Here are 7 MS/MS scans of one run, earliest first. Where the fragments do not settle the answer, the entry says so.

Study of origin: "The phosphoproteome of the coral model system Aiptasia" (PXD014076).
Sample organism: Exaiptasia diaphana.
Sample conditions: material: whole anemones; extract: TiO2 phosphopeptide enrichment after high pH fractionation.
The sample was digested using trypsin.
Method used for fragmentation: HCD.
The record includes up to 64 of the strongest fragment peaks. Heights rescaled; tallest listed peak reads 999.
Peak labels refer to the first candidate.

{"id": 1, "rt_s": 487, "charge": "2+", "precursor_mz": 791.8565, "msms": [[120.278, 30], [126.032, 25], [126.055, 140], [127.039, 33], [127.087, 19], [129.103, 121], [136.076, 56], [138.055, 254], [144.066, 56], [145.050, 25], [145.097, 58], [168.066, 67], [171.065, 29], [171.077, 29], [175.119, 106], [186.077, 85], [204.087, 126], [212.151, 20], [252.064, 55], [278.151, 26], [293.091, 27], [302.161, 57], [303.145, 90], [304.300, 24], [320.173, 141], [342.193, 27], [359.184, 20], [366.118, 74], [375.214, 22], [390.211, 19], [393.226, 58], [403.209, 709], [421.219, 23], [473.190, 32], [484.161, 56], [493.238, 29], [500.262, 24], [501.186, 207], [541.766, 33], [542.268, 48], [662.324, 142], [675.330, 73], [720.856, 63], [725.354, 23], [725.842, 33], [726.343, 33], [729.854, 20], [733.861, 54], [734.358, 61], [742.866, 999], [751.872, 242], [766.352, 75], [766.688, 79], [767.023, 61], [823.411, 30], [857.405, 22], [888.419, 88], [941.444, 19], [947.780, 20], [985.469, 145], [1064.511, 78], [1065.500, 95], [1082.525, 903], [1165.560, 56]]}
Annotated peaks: 175.12 (y(1)+) | 390.21 (y(3)+) | 662.32 (y(6)+) | 888.42 (y(8)+) | 985.47 (y(9)+) | 493.24 (y(9)++) | 1082.53 (y(10)+) | 541.77 (y(10)++) | 320.17 (b(2)+) | 501.19 (b(3)+) | 1064.51 (y(10)-H2O+) | 1065.50 (y(10)-NH3+) | 1165.56 (y(11)-H3PO4+) | 302.16 (b(2)-H2O+) | 303.15 (b(2)-NH3+) | 403.21 (b(3)-H3PO4+) | 484.16 (b(3)-NH3+) | 500.26 (b(4)-H3PO4+) | 823.41 (b(7)-H3PO4+) | 473.19 (a(3)+) | 742.87 (precursor-H3PO4++) | 136.08 (Y immonium)
Top candidate: YRT[Phospho]PPPEGSQQSR, probability 0.99
Formula: C63H100N21O25P
Explained intensity: 63%
Source protein: peptidylprolyl isomerase (A0A913YA60)

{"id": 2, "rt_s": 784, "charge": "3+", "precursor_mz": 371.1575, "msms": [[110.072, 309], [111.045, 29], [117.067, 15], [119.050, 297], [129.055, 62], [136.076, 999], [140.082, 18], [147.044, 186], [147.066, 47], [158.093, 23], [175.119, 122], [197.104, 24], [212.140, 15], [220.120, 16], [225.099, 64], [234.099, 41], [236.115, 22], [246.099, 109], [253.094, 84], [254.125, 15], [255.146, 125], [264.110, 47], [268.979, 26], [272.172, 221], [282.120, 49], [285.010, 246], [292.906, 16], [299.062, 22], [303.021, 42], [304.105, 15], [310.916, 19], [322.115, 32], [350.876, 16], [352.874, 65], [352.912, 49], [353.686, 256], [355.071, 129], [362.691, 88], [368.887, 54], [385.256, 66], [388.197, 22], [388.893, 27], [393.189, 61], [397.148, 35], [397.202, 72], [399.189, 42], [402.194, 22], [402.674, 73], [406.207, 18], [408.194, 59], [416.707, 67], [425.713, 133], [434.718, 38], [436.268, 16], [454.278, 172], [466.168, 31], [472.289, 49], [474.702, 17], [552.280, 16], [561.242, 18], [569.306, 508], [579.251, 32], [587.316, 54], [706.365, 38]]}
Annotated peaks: 175.12 (y(1)+) | 272.17 (y(2)+) | 385.26 (y(3)+) | 402.67 (y(6)++) | 474.70 (y(8)++) | 158.09 (y(1)-NH3+) | 255.15 (y(2)-NH3+) | 454.28 (y(4)-H3PO4+) | 569.31 (y(5)-H3PO4+) | 706.37 (y(6)-H3PO4+) | 353.69 (y(6)-H3PO4++) | 397.20 (y(7)-H3PO4++) | 425.71 (y(8)-H3PO4++) | 197.10 (internal SH-CO) | 225.10 (internal SH) | 253.09 (internal HD) | 264.11 (internal GSH-H2O) | 282.12 (internal GSH) | 397.15 (internal GSHD) | 110.07 (H immonium) | 136.08 (Y immonium)
Top candidate: YGSHDS[Phospho]LPR, probability 0.80; YGS[Phospho]HDSLPR, probability 0.20
The doubt is over which residue is modified.
Source protein: G-protein coupled receptors family 1 profile domain-containing protein (A0A913X7H3)

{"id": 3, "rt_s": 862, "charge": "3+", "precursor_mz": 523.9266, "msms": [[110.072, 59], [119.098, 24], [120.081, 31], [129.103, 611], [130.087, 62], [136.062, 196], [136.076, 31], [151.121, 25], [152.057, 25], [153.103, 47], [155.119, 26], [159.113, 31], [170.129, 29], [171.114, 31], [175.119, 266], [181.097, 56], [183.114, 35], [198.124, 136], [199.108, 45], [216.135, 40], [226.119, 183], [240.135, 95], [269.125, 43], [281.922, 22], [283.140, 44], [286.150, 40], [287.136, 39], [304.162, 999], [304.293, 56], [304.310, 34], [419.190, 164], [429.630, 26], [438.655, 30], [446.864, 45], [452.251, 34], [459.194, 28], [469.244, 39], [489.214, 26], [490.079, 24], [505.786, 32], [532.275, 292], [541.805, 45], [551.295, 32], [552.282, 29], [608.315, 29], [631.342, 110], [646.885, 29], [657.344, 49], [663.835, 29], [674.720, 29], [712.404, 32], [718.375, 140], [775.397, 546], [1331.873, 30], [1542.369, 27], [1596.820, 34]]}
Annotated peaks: 175.12 (y(1)+) | 304.16 (y(2)+) | 419.19 (y(3)+) | 532.28 (y(4)+) | 631.34 (y(5)+) | 718.38 (y(6)+) | 775.40 (y(7)+) | 452.25 (y(8)++) | 216.14 (b(2)+) | 286.15 (y(2)-H2O+) | 287.14 (y(2)-NH3+) | 198.12 (b(2)-H2O+) | 199.11 (b(2)-NH3+) | 171.11 (internal LG)
Top candidate: KSS[Phospho]LGNKGSVLDER, probability 0.95
Formula: C61H109N20O26P
Explained intensity: 54%
Source protein: non-specific serine/threonine protein kinase (A0A913XKP3)

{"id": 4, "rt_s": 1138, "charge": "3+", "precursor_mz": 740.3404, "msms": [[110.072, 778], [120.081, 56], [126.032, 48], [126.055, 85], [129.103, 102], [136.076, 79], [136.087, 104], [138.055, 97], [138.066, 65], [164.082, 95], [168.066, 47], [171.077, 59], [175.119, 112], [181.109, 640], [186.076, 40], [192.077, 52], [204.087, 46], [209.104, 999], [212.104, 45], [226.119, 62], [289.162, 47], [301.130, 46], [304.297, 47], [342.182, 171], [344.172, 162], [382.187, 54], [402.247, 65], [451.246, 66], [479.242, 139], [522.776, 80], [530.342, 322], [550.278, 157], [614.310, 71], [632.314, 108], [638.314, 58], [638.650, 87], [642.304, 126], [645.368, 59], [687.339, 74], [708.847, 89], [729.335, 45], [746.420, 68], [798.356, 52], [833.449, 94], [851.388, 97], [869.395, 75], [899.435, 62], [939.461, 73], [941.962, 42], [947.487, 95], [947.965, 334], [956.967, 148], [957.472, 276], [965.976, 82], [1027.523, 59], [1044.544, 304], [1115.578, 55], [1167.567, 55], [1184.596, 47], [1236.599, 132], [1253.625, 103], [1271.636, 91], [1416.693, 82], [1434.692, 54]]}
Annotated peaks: 175.12 (y(1)+) | 289.16 (y(2)+) | 402.25 (y(3)+) | 530.34 (y(4)+) | 645.37 (y(5)+) | 746.42 (y(6)+) | 833.45 (y(7)+) | 947.49 (y(8)+) | 1044.54 (y(9)+) | 522.78 (y(9)++) | 1115.58 (y(10)+) | 209.10 (b(2)+) | 550.28 (b(5)+) | 687.34 (b(6)+) | 344.17 (b(6)++) | 1027.52 (y(9)-NH3+) | 1184.60 (y(11)-H3PO4+) | 1271.64 (y(12)-H3PO4+) | 1434.69 (y(13)-H3PO4+) | 956.97 (y(17)-H3PO4++) | 181.11 (a(2)+) | 212.10 (internal PN) | 301.13 (internal HY) | 342.18 (internal PPF) | 382.19 (internal PFH) | 479.24 (internal PPFH) | 642.30 (internal PPFHY) | 729.34 (internal PPFHYS) | 110.07 (H immonium) | 120.08 (F immonium) | 136.08 (Y immonium) | 957.47 (y(17)-H3PO4++ M+1)
Top candidate: HAPPFHYSS[Phospho]APNSTDKLNR, probability 0.75; HAPPFHYS[Phospho]SAPNSTDKLNR, probability 0.20
The doubt is over which residue is modified.

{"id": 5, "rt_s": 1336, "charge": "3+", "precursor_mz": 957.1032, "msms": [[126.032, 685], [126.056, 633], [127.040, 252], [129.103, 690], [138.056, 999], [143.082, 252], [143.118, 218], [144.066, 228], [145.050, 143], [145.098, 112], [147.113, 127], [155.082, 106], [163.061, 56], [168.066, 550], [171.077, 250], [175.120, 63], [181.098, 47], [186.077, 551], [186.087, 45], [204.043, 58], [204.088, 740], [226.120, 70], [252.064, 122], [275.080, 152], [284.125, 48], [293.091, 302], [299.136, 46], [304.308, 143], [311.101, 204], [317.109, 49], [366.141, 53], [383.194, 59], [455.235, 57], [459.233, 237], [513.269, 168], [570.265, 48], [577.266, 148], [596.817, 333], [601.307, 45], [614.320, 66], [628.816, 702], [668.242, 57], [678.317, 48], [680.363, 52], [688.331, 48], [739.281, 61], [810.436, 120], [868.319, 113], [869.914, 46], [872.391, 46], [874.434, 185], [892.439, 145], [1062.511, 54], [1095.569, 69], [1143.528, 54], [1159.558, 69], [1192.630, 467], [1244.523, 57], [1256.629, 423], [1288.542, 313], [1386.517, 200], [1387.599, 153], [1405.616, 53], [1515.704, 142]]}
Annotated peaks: 147.11 (y(1)+) | 577.27 (y(5)+) | 678.32 (y(6)+) | 874.43 (y(8)+) | 1062.51 (y(10)+) | 1159.56 (y(11)+) | 1256.63 (y(12)+) | 628.82 (y(12)++) | 668.24 (b(5)+) | 739.28 (b(6)+) | 868.32 (b(7)+) | 1386.52 (b(12)+) | 129.10 (y(1)-H2O+) | 513.27 (y(5)-CH4SO+) | 614.32 (y(6)-CH4SO+) | 810.44 (y(8)-CH4SO+) | 1095.57 (y(11)-CH4SO+) | 1192.63 (y(12)-CH4SO+) | 596.82 (y(12)-CH4SO++) | 455.24 (b(4)-H3PO4+) | 570.27 (b(5)-H3PO4+) | 1288.54 (b(12)-H3PO4+) | 1387.60 (b(13)-H3PO4+) | 1515.70 (b(14)-H3PO4+) | 317.11 (internal SND) | 383.19 (internal PPST)
Top candidate: RTS[Phospho]QDAETTSNDVKPPSTPVTPDM[Oxidation]AK, probability 0.75; RT[Phospho]SQDAETTSNDVKPPSTPVTPDM[Oxidation]AK, probability 0.20
The doubt is over which residue is modified.

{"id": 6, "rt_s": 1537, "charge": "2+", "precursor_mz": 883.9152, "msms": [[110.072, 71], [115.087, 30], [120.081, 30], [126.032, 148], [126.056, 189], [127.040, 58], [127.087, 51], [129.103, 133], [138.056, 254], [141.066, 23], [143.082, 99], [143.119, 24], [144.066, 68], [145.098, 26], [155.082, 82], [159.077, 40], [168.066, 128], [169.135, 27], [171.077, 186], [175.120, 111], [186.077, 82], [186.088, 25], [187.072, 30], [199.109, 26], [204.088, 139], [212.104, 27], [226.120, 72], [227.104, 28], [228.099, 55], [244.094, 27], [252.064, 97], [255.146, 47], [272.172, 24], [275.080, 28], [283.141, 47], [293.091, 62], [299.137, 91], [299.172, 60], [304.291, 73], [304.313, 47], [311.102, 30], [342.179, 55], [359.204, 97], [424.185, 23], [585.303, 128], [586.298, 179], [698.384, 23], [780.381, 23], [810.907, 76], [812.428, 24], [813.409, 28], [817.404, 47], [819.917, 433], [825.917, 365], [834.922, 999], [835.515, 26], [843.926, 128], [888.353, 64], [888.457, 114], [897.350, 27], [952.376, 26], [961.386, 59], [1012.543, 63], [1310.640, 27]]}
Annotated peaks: 175.12 (y(1)+) | 272.17 (y(2)+) | 359.20 (y(3)+) | 585.30 (y(5)+) | 698.38 (y(6)+) | 812.43 (y(7)+) | 1012.54 (y(9)+) | 159.08 (b(2)+) | 255.15 (y(2)-NH3+) | 342.18 (y(3)-NH3+) | 141.07 (b(2)-H2O+) | 212.10 (b(3)-H2O+) | 299.14 (b(4)-H3PO4+) | 1310.64 (b(13)-H3PO4+) | 834.92 (precursor-H3PO4++)
Top candidate: GTAS[Phospho]SRDSLNLPESPR, probability 0.55; GTASS[Phospho]RDSLNLPESPR, probability 0.30
The doubt is over which residue is modified.

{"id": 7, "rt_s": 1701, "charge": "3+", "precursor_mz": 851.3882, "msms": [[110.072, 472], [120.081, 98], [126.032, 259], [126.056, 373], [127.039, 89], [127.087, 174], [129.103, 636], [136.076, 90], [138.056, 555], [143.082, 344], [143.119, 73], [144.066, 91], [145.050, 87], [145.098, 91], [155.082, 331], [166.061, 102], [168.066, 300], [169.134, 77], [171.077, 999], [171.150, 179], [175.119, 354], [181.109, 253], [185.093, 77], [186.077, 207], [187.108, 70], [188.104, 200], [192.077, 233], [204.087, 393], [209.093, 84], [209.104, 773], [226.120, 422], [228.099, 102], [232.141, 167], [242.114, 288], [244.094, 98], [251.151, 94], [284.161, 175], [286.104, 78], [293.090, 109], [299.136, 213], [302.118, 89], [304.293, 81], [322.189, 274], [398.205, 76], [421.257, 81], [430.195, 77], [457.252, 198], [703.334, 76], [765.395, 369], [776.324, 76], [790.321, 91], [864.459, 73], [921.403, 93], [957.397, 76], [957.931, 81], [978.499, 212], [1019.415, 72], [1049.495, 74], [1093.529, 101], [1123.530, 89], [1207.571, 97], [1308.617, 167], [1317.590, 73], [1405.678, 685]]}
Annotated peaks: 175.12 (y(1)+) | 421.26 (y(3)+) | 765.40 (y(6)+) | 864.46 (y(7)+) | 978.50 (y(8)+) | 1093.53 (y(9)+) | 1207.57 (y(10)+) | 1308.62 (y(11)+) | 1405.68 (y(12)+) | 703.33 (y(12)++) | 209.10 (b(2)+) | 322.19 (b(3)+) | 1123.53 (y(20)-H3PO4++) | 921.40 (b(9)-H3PO4+) | 1049.50 (b(10)-H3PO4+) | 181.11 (a(2)+) | 430.20 (internal DNVT) | 110.07 (H immonium) | 120.08 (F immonium)
Top candidate: AHLSS[Phospho]DDVNKPTNDNVTNEVFR, probability 0.50; AHLS[Phospho]SDDVNKPTNDNVTNEVFR, probability 0.50
The doubt is over which residue is modified.
Source protein: Probable RNA polymerase II nuclear localization protein SLC7A6OS (A0A913WRV9)